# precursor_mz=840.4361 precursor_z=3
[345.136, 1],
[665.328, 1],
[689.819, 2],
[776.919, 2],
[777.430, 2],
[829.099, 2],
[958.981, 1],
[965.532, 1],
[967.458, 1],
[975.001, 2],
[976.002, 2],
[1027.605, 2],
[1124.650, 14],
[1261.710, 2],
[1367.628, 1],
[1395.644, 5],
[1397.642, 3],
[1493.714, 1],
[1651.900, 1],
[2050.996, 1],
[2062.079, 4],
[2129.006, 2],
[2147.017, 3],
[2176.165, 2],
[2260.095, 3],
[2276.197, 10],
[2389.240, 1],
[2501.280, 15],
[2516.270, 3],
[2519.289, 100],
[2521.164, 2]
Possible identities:
#1 ENTLIC(cam)HVSGFHPPDITIDLLK (99%)
Modified residues: carbamidomethylation on C6 | Share of listed intensity explained: 80% | Backbone bonds with an ion: 11 of 21 | Neutral mass: 2518.286 Da | Order taken from the database: E1-N2, C6-H7, S9-F11, P14-D19, L21-K22
Assignments:
[345.136, 1] <b3>,
[665.328, 1] <unknown>,
[689.819, 2] <b12-NH3 2+>,
[776.919, 2] <y14 2+>,
[777.430, 2] <unknown>,
[829.099, 2] <unknown>,
[958.981, 1] <unknown>,
[965.532, 1] <unknown>,
[967.458, 1] <b8>,
[975.001, 2] <y17 2+>,
[976.002, 2] <unknown>,
[1027.605, 2] <y9>,
[1124.650, 14] <y10>,
[1261.710, 2] <y11>,
[1367.628, 1] <unknown>,
[1395.644, 5] <b12>,
[1397.642, 3] <unknown>,
[1493.714, 1] <unknown>,
[1651.900, 1] <y15>,
[2050.996, 1] <unknown>,
[2062.079, 4] <y18>,
[2129.006, 2] <b19-H2O>,
[2147.017, 3] <b19>,
[2176.165, 2] <unknown>,
[2260.095, 3] <b20>,
[2276.197, 10] <y20>,
[2389.240, 1] <unknown>,
[2501.280, 15] <unknown>,
[2516.270, 3] <unknown>,
[2519.289, 100] <precursor>,
[2521.164, 2] <unknown>

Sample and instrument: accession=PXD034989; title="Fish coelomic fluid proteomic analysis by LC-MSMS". The digesting enzyme was trypsin. Data were collected on timsTOF Pro.